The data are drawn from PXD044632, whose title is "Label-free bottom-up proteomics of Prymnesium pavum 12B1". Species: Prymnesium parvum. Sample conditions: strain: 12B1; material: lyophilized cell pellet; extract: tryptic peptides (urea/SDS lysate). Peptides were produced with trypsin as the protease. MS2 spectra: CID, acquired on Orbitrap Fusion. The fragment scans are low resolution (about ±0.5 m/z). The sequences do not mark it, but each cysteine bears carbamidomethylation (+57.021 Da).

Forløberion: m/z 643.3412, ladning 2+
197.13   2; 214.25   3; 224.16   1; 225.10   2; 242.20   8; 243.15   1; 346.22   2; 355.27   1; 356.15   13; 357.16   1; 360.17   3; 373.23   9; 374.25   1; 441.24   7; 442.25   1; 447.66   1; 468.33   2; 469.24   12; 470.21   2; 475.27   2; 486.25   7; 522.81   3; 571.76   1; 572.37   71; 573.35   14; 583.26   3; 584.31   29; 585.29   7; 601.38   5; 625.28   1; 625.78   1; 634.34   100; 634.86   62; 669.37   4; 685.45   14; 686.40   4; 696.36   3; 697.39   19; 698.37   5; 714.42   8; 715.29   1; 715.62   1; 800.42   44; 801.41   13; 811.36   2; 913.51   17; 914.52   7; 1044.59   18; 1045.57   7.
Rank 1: QLMIDIPEAQK
Chance of being right: 99%
Alternative assignments: -
Elemental formula: C56H96N14O18S
Theoretical neutral mass: 1284.6748 Da
Mass error: -5.4 ppm
Intensity explained: 83%
Bond coverage: 7 of 10
Protein's organism: Prymnesium parvum
Measured neutral mass: 1284.668 Da
Stretches of unproven order: Q1-L2, A9-K11
Identified fragments: y3 (346.22), y4 (475.27), y5 (572.37), y6 (685.45), y7 (800.42), y8 (913.51), y9 (1044.59), y9++ (522.81), b2 (242.20), b3 (373.23), b4 (486.25), b5 (601.38), b6 (714.42), b2-H2O (224.16), b3-NH3 (356.15), b4-H2O (468.33), b4-NH3 (469.24), b5-H2O (583.26), b5-NH3 (584.31), b6-H2O (696.36), b6-NH3 (697.39), a2 (214.25), precursor-H2O++ (634.34), b3-NH3 isotope (357.16), b3 isotope (374.25), b4-NH3 isotope (470.21), y5 isotope (573.35), b5-NH3 isotope (585.29), b6-NH3 isotope (698.37), b6 isotope (715.29), y7 isotope (801.41), y8 isotope (914.52), y9 isotope (1045.57)